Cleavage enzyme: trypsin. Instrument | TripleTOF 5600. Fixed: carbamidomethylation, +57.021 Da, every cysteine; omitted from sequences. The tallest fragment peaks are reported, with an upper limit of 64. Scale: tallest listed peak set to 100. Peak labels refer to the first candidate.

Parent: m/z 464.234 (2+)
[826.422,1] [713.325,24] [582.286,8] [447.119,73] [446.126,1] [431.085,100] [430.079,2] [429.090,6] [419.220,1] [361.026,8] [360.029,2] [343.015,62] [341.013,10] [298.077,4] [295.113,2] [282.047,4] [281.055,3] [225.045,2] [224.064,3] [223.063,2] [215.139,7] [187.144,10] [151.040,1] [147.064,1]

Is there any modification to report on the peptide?
Negative.

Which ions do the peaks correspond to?
187.144 a2 | 215.139 b2 | 419.220 y4 | 582.286 y5 | 713.325 y6 | 826.422 y7

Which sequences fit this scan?
TLMYASNK, probability 0.99

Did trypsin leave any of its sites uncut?
No site was missed.

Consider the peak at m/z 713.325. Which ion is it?
Ion y6 is the peak at m/z 713.325: the last 6 residues (MYASNK), charge 1+.

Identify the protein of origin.
Calicin (CCIN, F1ST87), residues 232 to 239.

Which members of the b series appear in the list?
b2.